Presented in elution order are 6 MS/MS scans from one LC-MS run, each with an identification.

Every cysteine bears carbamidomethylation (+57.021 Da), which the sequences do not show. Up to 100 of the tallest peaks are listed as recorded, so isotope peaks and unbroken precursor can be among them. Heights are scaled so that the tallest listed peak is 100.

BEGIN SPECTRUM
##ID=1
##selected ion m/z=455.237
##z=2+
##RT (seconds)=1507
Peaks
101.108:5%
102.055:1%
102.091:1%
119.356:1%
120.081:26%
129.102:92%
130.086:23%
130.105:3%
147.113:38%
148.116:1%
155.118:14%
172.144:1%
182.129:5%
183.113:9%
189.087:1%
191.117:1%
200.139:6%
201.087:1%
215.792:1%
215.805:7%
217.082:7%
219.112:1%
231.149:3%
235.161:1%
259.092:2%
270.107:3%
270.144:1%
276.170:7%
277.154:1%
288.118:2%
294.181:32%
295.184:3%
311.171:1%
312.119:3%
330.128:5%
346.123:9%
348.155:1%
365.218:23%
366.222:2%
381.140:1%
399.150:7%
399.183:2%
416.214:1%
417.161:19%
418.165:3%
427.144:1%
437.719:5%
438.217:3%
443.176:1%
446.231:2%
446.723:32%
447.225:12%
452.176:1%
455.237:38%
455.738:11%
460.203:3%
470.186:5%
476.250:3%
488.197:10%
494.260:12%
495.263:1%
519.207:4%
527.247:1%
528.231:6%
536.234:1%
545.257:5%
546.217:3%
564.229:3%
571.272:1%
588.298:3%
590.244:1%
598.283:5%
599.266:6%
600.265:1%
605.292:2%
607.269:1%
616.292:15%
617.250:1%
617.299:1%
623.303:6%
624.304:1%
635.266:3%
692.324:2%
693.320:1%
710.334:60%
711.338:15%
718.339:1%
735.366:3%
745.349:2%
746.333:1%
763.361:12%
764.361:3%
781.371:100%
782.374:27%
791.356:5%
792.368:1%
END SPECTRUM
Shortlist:
#1 KASEEAFK - 99%
Mods: none | Theoretical neutral mass: 908.4603 Da | Precursor neutral mass: 908.459 Da | Residues whose order the peaks leave open: none
Peaks accounted for: 781.371 y(7), 129.102 y(1)-H2O, 710.334 y(6), 455.237 parent++, 147.113 y(1), 446.723 parent-NH3++, 294.181 y(2), 782.374 y(7) 13C, 120.081 immonium F, 130.086 y(1)-NH3, 365.218 y(3), 417.161 int. ASEE, 616.292 b(6), 711.338 y(6) 13C, 763.361 b(7), 447.225 parent-NH3++ 13C, 494.260 y(4), 455.738 parent++ 13C, 183.113 b(2)-NH3, 346.123 int. SEE, 217.082 int. SE, 276.170 y(2)-H2O, 200.139 b(2), 623.303 y(5), 599.266 b(6)-NH3, 528.231 b(5)-NH3, 330.128 int. EEA, 182.129 b(2)-H2O, 598.283 b(6)-H2O, 545.257 b(5), 101.108 a(1), 588.298 a(6), 295.184 y(2) 13C, 130.105 y(1)-H2O 13C, 735.366 a(7), 476.250 y(4)-H2O, 764.361 b(7) 13C, 270.107 int. ASE-H2O, 418.165 int. ASEE 13C, 312.119 int. EEA-H2O, 745.349 b(7)-H2O, 366.222 y(3) 13C, 446.231 parent-H2O++, 605.292 y(5)-H2O, 288.118 int. ASE, 259.092 int. EE, 399.183 b(4)-NH3, 692.324 y(6)-H2O, 270.144 b(3)-NH3, 189.087 int. SE-CO, 495.263 y(4) 13C, 172.144 a(2), 624.304 y(5) 13C, 277.154 y(2)-NH3, 746.333 b(7)-NH3, 148.116 y(1) 13C, 201.087 int. EA, 600.265 b(6)-NH3 13C, 416.214 b(4), 617.299 b(6) 13C, 527.247 b(5)-H2O, 219.112 int. AF, 191.117 int. AF-CO, 102.055 immonium E, 348.155 int. EAF

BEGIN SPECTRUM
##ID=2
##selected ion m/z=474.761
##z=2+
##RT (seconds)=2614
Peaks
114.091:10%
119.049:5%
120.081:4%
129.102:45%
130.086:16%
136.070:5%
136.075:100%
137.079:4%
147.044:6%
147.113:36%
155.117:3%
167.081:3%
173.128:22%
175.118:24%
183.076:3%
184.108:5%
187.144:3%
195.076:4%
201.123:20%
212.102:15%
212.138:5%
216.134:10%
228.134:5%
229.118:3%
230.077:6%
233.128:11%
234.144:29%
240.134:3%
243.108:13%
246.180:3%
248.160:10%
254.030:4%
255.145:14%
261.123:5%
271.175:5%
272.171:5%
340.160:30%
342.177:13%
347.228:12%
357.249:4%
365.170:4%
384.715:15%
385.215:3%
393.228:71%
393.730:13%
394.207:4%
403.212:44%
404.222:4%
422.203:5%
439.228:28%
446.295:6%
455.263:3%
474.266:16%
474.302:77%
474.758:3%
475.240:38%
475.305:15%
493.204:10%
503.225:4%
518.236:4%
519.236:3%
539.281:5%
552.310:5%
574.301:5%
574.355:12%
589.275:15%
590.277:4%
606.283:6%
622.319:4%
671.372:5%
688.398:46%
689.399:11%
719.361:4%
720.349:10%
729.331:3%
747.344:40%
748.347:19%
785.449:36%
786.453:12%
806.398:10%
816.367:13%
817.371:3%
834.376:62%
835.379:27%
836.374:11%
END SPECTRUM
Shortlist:
#1 YPNQVISK - 99%
Mods: none | Theoretical neutral mass: 947.5076 Da | Precursor neutral mass: 947.507 Da | Residues whose order the peaks leave open: none
Peaks accounted for: 136.075 immonium Y, 393.228 y(7)++, 688.398 y(6), 129.102 y(1)-H2O, 147.113 y(1), 785.449 y(7), 340.160 int. PNQ, 234.144 y(2), 439.228 int. PNQV, 130.086 y(1)-NH3, 384.715 y(7)-NH3++, 212.102 int. PN, 342.177 int. NQV, 393.730 y(7)++ 13C, 243.108 int. NQ, 347.228 y(3), 574.355 y(5), 786.453 y(7) 13C, 233.128 a(2), 689.399 y(6) 13C, 216.134 y(2)-H2O, 446.295 y(4), 228.134 int. QV, 184.108 int. PN-CO, 261.123 b(2), 671.372 y(6)-NH3, 552.310 int. PNQVI, 137.079 immonium Y 13C, 503.225 b(4), 455.263 int. NQVI, 385.215 y(7)-NH3++ 13C, 474.758 parent++
Probable second peptide in the scan: ISGTADMPR [z=2] - 175.118 y(1), 201.123 b(2), 272.171 y(2), 403.212 y(3), 518.236 y(4), 589.275 y(5), 747.344 y(7), 834.376 y(8)

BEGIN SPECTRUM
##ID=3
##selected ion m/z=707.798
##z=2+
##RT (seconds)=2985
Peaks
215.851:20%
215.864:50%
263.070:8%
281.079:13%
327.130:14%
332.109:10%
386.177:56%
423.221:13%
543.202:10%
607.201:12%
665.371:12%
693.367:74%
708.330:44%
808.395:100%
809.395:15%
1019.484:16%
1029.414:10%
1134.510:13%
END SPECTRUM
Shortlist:
#1 DNRPPLDPNDM[Oxidation]D - 90%
Mods: oxidation on M11 | Theoretical neutral mass: 1413.5831 Da | Precursor neutral mass: 1413.581 Da | Residues whose order the peaks leave open: D1-R3, P4-L6, P8-N9, M11-D12
Peaks accounted for: 808.395 b(7), 693.367 b(6), 386.177 b(3), 1019.484 b(9), 809.395 b(7) 13C, 327.130 int. DPN, 281.079 y(2), 423.221 int. PPLD, 1134.510 b(10), 665.371 a(6), 607.201 y(5), 1029.414 y(9), 543.202 y(5)-CH4SO, 332.109 y(3)-CH4SO, 263.070 y(2)-H2O

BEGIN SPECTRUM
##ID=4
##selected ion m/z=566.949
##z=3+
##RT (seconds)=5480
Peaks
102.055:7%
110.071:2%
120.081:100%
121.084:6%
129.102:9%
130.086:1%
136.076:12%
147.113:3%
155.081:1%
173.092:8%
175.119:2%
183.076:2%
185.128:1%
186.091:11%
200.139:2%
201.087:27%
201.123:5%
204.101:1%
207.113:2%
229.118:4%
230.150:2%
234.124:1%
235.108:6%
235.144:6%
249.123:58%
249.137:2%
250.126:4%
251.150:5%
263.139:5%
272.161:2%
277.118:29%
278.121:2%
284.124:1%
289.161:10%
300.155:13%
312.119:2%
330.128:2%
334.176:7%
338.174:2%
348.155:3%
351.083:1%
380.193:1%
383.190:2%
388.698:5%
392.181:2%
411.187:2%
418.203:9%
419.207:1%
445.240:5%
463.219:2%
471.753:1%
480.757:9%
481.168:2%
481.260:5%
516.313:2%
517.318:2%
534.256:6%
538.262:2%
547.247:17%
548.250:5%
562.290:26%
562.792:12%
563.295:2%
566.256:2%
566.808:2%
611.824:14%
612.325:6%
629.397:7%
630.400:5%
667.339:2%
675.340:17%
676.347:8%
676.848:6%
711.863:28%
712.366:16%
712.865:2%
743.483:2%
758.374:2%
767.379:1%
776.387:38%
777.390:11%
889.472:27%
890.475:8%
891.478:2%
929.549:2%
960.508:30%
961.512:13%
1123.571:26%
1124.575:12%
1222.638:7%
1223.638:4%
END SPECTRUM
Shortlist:
#1 FEAEVYALTKEEGGR - 99%
Mods: none | Theoretical neutral mass: 1697.8261 Da | Precursor neutral mass: 1697.825 Da | Residues whose order the peaks leave open: F1-E2
Peaks accounted for: 120.081 immonium F, 249.123 a(2), 776.387 y(7), 960.508 y(9), 277.118 b(2), 711.863 y(13)++, 201.087 int. EA, 889.472 y(8), 1123.571 y(10), 562.290 y(10)++, 547.247 y(5), 675.340 y(6), 712.366 y(13)++ 13C, 611.824 y(11)++, 300.155 int. AEV, 961.512 y(9) 13C, 136.076 immonium Y, 562.792 y(10)++ 13C, 1124.575 y(10) 13C, 777.390 y(7) 13C, 289.161 y(3), 418.203 y(4), 480.757 y(9)++, 890.475 y(8) 13C, 173.092 int. EA-CO, 676.347 y(6) 13C, 1222.638 y(11), 334.176 int. VYA, 102.055 immonium E, 121.084 immonium F 13C, 612.325 y(11)++ 13C, 235.108 int. YA, 235.144 int. VY-CO, 388.698 y(7)++, 445.240 y(8)++, 201.123 int. EV-CO, 548.250 y(5) 13C, 481.260 y(9)++ 13C, 263.139 int. VY, 250.126 a(2) 13C, 229.118 int. EV, 1223.638 y(11) 13C, 348.155 b(3), 330.128 int. EAE, 338.174 y(6)++, 183.076 int. EA-H2O, 312.119 int. EAE-H2O, 667.339 y(12)-H2O++, 207.113 int. YA-CO, 175.119 y(1), 712.865 y(13)++ 13C2, 891.478 y(8) 13C2, 392.181 int. EVY, 230.150 int. TK, 563.295 y(10)++ 13C2, 758.374 y(7)-H2O, 463.219 int. AEVY, 278.121 b(2) 13C, 471.753 y(9)-H2O++, 767.379 y(14)-H2O++, 185.128 int. AL, 419.207 y(4) 13C

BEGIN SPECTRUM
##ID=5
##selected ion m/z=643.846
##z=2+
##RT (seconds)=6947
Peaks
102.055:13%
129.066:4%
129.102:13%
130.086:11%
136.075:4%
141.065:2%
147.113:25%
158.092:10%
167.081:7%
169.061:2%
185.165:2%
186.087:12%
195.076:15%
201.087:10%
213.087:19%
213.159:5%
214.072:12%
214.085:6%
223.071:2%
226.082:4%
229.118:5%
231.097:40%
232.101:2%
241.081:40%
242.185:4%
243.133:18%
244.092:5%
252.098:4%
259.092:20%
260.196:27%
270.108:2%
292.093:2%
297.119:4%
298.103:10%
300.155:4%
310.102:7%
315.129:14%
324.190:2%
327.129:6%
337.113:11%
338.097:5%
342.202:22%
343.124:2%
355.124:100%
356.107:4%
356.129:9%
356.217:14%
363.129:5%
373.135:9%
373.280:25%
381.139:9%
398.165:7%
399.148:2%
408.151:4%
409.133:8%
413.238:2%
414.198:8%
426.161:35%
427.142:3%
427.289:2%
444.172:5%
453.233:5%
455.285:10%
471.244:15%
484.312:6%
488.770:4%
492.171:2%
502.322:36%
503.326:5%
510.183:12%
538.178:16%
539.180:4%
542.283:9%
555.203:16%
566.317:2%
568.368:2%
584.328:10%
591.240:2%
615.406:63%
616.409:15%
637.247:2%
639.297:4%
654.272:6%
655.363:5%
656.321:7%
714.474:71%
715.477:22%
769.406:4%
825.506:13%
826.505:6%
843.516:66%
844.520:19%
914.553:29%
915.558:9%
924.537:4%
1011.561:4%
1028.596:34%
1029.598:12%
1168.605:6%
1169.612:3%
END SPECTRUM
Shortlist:
#1 EENAEVIEILK - 99%
Mods: none | Theoretical neutral mass: 1285.6765 Da | Precursor neutral mass: 1285.677 Da | Residues whose order the peaks leave open: none
Peaks accounted for: 355.124 b(3)-H2O, 714.474 y(6), 843.516 y(7), 615.406 y(5), 241.081 b(2)-H2O, 231.097 a(2), 502.322 y(4), 426.161 b(4)-H2O, 1028.596 y(9), 914.553 y(8), 260.196 y(2), 147.113 y(1), 373.280 y(3), 342.202 int. EVI, 715.477 y(6) 13C, 259.092 b(2), 844.520 y(7) 13C, 243.133 int. IE, 555.203 b(5)-H2O, 471.244 int. EVIE, 616.409 y(5) 13C, 356.217 int. IEI, 315.129 int. ENA, 825.506 y(7)-H2O, 129.102 y(1)-H2O, 102.055 a(1), 1029.598 y(9) 13C, 186.087 int. NA, 130.086 y(1)-NH3, 158.092 int. NA-CO, 455.285 int. VIEI, 201.087 int. AE, 373.135 b(3), 356.129 b(3)-H2O 13C, 915.558 y(8) 13C, 414.198 int. NAEV, 484.312 y(4)-H2O, 826.505 y(7)-H2O 13C, 654.272 b(6)-H2O, 444.172 b(4), 213.159 int. VI, 503.326 y(4) 13C, 244.092 int. EN, 229.118 int. EV, 226.082 int. EN-H2O, 242.185 y(2)-H2O, 1011.561 y(9)-NH3, 297.119 int. ENA-H2O, 356.107 b(3)-NH3, 300.155 int. AEV, 427.142 b(4)-NH3, 324.190 int. EVI-H2O, 413.238 int. AEVI, 185.165 int. VI-CO, 232.101 a(2) 13C

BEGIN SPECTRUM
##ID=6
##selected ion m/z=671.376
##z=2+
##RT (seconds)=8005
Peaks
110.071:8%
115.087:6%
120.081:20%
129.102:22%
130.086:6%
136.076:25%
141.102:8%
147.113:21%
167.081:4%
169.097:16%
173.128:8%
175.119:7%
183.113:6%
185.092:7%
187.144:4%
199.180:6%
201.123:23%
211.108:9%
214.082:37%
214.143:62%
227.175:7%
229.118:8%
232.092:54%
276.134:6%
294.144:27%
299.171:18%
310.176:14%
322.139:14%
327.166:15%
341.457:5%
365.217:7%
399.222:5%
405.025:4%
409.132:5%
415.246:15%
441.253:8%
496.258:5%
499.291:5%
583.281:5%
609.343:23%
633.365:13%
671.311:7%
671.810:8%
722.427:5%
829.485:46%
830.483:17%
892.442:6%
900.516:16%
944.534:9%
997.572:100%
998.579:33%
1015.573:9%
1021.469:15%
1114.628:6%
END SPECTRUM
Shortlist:
#1 SGSLPAPVMLLEK - 99%
Mods: none | Theoretical neutral mass: 1340.7374 Da | Precursor neutral mass: 1340.737 Da | Residues whose order the peaks leave open: S1-S3, P7-V8, M9-E12
Peaks accounted for: 997.572 y(9), 232.092 b(3), 829.485 y(7), 214.082 b(3)-H2O, 998.579 y(9) 13C, 201.123 int. SL, 609.343 int. PAPVML, 129.102 y(1)-H2O, 147.113 y(1), 830.483 y(7) 13C, 169.097 int. PA, 900.516 y(8), 327.166 b(4)-H2O, 415.246 y(7)++, 633.365 y(5), 141.102 int. PA-CO, 173.128 int. SL-CO, 441.253 int. PVML, 227.175 int. LL, 365.217 int. PAPV, 199.180 int. LL-CO, 130.086 y(1)-NH3, 183.113 int. SL-H2O, 496.258 int. PAPVM, 499.291 y(9)++

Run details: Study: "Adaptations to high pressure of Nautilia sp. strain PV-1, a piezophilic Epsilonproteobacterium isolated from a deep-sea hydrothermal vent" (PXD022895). Taxon: Nautilia sp. PV-1. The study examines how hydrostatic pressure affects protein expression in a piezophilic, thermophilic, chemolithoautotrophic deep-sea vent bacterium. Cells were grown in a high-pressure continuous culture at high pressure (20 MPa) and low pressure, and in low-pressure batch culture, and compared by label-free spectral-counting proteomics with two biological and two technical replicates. Conditions of this sample: strain: PV-1; material: cells; genome: NZ_CP026530. Digestion was done with trypsin. What were the spectra measured on? Q Exactive HF.